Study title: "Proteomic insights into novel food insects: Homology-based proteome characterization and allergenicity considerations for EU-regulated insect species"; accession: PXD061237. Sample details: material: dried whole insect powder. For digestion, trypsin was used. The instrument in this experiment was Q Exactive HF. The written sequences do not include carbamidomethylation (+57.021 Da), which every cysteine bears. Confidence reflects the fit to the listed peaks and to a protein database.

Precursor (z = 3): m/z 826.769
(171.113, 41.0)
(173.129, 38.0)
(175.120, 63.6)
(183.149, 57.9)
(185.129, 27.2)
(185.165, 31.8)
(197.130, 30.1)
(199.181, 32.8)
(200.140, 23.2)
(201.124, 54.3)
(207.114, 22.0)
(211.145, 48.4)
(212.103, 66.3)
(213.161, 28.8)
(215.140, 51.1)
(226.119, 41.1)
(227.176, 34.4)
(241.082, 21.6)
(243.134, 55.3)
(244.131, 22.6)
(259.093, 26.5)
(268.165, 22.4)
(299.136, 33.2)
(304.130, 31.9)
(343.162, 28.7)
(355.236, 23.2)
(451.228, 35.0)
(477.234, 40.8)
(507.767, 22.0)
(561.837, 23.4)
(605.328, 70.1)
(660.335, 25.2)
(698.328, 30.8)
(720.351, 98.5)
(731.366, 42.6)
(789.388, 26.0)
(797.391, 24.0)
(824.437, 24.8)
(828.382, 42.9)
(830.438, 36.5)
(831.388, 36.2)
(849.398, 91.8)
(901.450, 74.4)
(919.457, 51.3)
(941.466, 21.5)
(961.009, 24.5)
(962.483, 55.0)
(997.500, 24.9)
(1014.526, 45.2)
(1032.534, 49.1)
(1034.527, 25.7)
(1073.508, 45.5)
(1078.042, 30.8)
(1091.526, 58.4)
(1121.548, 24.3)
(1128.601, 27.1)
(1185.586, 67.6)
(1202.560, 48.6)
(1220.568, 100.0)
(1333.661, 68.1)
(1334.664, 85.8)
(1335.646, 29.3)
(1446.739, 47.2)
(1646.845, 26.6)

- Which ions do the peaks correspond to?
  {"477.234": "y4+", "605.328": "y5+", "720.351": "y6+", "849.398": "y7+", "962.483": "y8+", "1091.526": "y9+", "1220.568": "y10+", "1333.661": "y11+", "1446.739": "y12+", "1646.845": "y14+", "211.145": "b2+", "919.457": "b9+", "1032.534": "b10+", "244.131": "y2-H2O+", "831.388": "y7-H2O+", "1073.508": "y9-H2O+", "1202.560": "y10-H2O+", "901.450": "b9-H2O+", "1014.526": "b10-H2O+", "1128.601": "b11-NH3+", "183.149": "a2+", "173.129": "int. SI-CO", "199.181": "int. IL-CO", "201.124": "int. SI", "212.103": "int. PN", "215.140": "int. LE-CO", "227.176": "int. IL", "241.082": "int. EE-H2O", "243.134": "int. LE", "259.093": "int. EE", "299.136": "int. PNS", "1334.664": "y11+ isotope"}

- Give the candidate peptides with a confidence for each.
  LPNSFSSVSILLEEIEDKNTDK
Certainty: confident, 99%

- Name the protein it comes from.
  Apolipophorins (Q9U943, Locusta migratoria), residues 2191 to 2212.